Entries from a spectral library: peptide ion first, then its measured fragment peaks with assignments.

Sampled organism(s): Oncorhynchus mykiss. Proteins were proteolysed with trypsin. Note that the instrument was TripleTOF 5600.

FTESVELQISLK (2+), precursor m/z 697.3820
200.142; 12
201.115; 12
202.119; 12
215.113; 12
215.136; 12
217.090; 29
218.097; 12
221.121; 17
231.122; 47
242.150; 17
243.148; 17
249.133; 23
261.089; 18
269.154; 17
298.143; 31
312.154; 23
316.141; 23
334.150; 23
347.226; 53 (y3)
360.148; 23 (b3-H2O)
399.195; 23
424.267; 17
446.201; 17
460.305; 23 (y4)
475.227; 17
488.169; 18
571.318; 29
588.338; 18
588.380; 23 (y5)
612.231; 18
614.307; 18
672.362; 23
794.356; 29
799.435; 18
817.449; 47
830.486; 100 (y7)
830.563; 17
851.420; 23
929.574; 64 (y8)
959.505; 18
962.457; 29
979.492; 64
983.523; 18
1016.576; 24
1017.608; 35
1029.521; 18 (b9-H2O)
1035.495; 17
1043.523; 35
1065.532; 18
1078.528; 18
1106.555; 17
1111.547; 5
1130.476; 12
1138.575; 12
1143.503; 14
1144.521; 4
1145.638; 94 (y10)
1150.463; 17
1151.586; 12
1163.518; 12
1265.692; 12
1317.591; 12
1353.634; 12
1435.638; 12
1498.679; 6
Assignment confidence: 0.99

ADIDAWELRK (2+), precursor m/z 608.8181
200.141; 4
201.120; 8
203.093; 4
213.087; 4
215.134; 4
219.145; 4
229.118; 19 (int. DI)
231.109; 4
272.162; 6 (a3)
277.129; 6
288.202; 10
300.159; 8 (b3)
303.210; 10 (y2)
330.170; 6
344.150; 15
357.175; 6
373.136; 17
399.260; 6
402.218; 8
414.224; 10
415.174; 17
416.293; 17 (y3)
484.320; 6
486.213; 9 (b5)
510.299; 8
514.274; 6
515.786; 11 (y8^2)
545.350; 9 (y4)
573.289; 7
599.818; 8 (prec-H2O^2)
603.320; 11
612.377; 7
696.390; 6
731.424; 36 (y5)
732.409; 9
741.439; 15
746.383; 8
771.368; 11
789.400; 11
802.449; 58 (y6)
803.471; 16
822.338; 4
832.462; 4
870.457; 8
871.461; 15
882.469; 6
900.461; 6 (y7-NH3)
917.476; 100 (y7)
918.495; 19
975.503; 4
989.463; 4
990.557; 4
1012.590; 4
1017.515; 4
1020.522; 4
1020.600; 4
1030.575; 13 (y8)
1070.526; 13 (b9)
1088.561; 8
1389.515; 2
Assignment confidence: 0.99

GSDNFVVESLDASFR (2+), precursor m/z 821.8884
205.095; 4
211.131; 4
212.105; 4
217.112; 6
225.119; 6
228.126; 8
240.132; 6
242.074; 6 (b3-H2O)
244.140; 8
278.148; 8
298.145; 6
316.138; 13
329.115; 6
343.155; 6
374.122; 8 (b4)
377.138; 6
392.190; 6 (y3-NH3)
393.207; 8
476.181; 11
480.252; 27 (y4)
504.175; 8 (b5-NH3)
521.212; 15
565.263; 6
575.246; 19
584.232; 6
585.238; 6
595.273; 10 (y5)
603.246; 14 (b6-NH3)
611.304; 6
613.283; 7
620.241; 4
620.281; 6
708.363; 6 (y6)
783.458; 6
795.403; 29 (y7)
800.419; 4
831.389; 4
833.419; 4
847.471; 6
924.438; 41 (y8)
925.498; 6
940.430; 4
959.448; 4
1002.506; 6
1005.462; 4
1023.512; 100 (y9)
1024.573; 8
1067.534; 6
1078.502; 6
1109.710; 4
1122.580; 51 (y10)
1160.630; 4
1239.595; 4
1269.641; 11 (y11)
1280.617; 4
1299.613; 4
1307.563; 4
1365.631; 4
1412.701; 4
1449.802; 4
1498.690; 4 (y13)
1499.754; 2
1642.834; 8
Assignment confidence: 0.99